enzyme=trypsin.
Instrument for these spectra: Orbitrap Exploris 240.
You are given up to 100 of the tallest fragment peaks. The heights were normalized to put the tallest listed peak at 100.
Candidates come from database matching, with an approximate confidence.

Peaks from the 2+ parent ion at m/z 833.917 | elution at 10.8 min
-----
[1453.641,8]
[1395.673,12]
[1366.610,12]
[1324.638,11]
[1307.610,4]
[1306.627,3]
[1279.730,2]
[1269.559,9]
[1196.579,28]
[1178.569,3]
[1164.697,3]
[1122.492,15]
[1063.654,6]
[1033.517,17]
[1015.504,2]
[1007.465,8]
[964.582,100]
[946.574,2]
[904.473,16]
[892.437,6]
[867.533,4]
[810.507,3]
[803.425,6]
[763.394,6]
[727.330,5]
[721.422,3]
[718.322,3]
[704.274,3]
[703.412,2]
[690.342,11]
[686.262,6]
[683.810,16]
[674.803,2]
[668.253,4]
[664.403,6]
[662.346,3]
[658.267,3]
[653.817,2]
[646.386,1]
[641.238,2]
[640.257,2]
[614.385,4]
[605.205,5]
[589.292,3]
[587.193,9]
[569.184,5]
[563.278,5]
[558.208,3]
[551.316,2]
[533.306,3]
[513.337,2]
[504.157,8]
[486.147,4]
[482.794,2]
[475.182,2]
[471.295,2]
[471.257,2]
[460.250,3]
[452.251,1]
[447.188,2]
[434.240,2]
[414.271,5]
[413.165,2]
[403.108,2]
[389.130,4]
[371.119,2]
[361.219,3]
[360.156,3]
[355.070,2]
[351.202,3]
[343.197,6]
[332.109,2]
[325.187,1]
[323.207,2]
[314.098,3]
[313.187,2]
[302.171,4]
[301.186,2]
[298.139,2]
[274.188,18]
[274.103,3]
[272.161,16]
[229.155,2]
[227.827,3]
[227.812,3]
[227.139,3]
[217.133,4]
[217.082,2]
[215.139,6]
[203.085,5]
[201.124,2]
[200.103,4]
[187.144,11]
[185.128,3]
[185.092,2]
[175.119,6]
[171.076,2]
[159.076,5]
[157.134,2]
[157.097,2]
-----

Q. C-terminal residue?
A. Arginine, R.

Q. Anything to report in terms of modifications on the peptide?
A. No modifications to list.

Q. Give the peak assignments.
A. 1196.579 y(10); 274.188 y(2); 1033.517 y(9); 272.161 b(3); 904.473 y(8); 1395.673 y(12); 1324.638 y(11); 690.342 y(6); 343.197 b(4); 803.425 y(7); 175.119 y(1); 159.076 b(2); 1307.610 y(11)-NH3; 589.292 y(5); 1306.627 y(11)-H2O; 460.250 y(4); 1178.569 y(10)-H2O; 653.817 y(11)-H2O²⁺; 313.187 internal-IAQ; 471.257 b(5); 1015.504 y(9)-H2O; 325.187 b(4)-H2O

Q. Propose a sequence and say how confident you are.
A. SAIAQYETLTEADVR (confidence 99%)
Probably mixed in: TGDDDTVPGPVTVLGPK, 2+, precursor 834.43. Ions: 274.103 b(3); 301.186 y(3); 389.130 b(4); 414.271 y(4); 504.157 b(5); 513.337 y(5); 605.205 b(6); 614.385 y(6); 704.274 b(7); 810.507 y(8); 867.533 y(9); 964.582 y(10); 1063.654 y(11); 1164.697 y(12); 1279.730 y(13)